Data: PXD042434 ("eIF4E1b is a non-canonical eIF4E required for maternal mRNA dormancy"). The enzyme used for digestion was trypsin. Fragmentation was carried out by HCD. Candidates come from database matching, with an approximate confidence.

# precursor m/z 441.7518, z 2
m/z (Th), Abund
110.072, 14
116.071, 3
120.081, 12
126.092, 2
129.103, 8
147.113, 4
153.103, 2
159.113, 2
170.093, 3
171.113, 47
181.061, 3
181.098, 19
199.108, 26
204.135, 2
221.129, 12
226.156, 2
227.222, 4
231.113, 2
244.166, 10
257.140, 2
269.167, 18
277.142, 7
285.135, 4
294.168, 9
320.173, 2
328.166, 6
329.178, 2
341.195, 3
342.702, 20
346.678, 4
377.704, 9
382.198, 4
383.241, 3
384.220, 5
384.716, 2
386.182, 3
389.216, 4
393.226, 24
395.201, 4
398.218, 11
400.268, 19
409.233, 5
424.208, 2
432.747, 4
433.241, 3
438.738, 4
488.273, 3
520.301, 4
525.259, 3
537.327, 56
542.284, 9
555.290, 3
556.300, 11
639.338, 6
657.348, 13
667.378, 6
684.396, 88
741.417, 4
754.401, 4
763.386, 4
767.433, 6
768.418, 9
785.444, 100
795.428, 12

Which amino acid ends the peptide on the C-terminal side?
That is lysine (K).

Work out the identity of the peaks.
y6 = 785.44, y5 = 684.40, y4 = 537.33, a2 = 171.11, b2 = 199.11, y6++ = 393.23, y5++ = 342.70, b2-H2O = 181.10, y3 = 400.27, y4++ = 269.17, H immonium = 110.07, F immonium = 120.08, y2 = 244.17, y6-NH3 = 768.42, int. TFHR = 542.28, int. HR = 294.17, y1-H2O = 129.10, y6-H2O = 767.43, b5 = 639.34, b3-H2O = 328.17, y6-H2O++ = 384.22, parent-H2O++ = 432.75, y4-NH3 = 520.30, int. FH = 285.14, y1 = 147.11, y3-NH3 = 383.24, parent-NH3++ = 433.24, int. TFH = 386.18, y2-H2O = 226.16, b5++ = 320.17, y6-NH3++ = 384.72, int. FH-CO = 257.14

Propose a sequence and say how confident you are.
PTFHRPK
Match probability: 0.99

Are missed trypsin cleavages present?
Zero.

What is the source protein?
Large ribosomal subunit protein uL23 (rpl23a, F1QGI3), residues 43 to 49.

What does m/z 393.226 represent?
The annotation at m/z 393.226 is y6++, which stands for the last 6 residues (TFHRPK), charge 2+.

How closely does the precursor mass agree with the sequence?
Using the theoretical m/z of 441.7509, one obtains an error of +2.1 ppm.